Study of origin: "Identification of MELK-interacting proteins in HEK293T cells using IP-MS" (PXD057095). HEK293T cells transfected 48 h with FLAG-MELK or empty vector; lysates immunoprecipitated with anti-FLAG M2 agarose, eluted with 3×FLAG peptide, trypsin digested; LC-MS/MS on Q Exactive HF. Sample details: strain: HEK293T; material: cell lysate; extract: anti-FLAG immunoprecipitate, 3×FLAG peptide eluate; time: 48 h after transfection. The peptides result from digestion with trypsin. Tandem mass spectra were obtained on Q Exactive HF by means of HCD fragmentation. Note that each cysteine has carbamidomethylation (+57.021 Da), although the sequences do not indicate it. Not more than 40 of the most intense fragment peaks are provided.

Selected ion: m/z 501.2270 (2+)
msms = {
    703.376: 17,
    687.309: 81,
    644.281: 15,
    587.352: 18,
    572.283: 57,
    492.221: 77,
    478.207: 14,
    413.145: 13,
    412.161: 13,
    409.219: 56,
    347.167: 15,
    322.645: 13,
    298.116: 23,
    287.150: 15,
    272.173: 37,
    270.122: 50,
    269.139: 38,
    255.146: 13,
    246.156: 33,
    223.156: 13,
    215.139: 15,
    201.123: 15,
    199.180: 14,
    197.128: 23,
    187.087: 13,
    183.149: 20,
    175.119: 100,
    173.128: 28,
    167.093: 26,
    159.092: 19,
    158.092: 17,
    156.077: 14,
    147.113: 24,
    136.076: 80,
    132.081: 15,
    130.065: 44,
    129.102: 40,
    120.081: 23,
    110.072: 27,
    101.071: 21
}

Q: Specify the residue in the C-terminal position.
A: Arginine, i.e. R.

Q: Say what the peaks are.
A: 175.12 y1, 246.16 y2, 409.22 y3, 572.28 y4, 687.31 y5, 158.09 y1-NH3, 298.12 b2-NH3, 412.16 b3-H2O, 413.15 b3-NH3, 101.07 a1, 287.15 a2, 492.22 precursor-H2O++, 136.08 Y immonium, 159.09 W immonium

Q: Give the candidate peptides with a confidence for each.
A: {"QWDYYAR": "high"}

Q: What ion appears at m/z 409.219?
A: The signal at m/z 409.219 corresponds to y3, namely the last 3 residues (YAR), charge 1+.

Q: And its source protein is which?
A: Pre-mRNA 3'-end-processing factor FIP1 (FIP1L1, Q6UN15), residues 450 to 456.

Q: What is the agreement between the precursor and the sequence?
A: The calculated m/z comes out at 501.2274, for an error of -0.8 ppm.

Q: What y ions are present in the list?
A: y1, y2, y3, y4 and y5.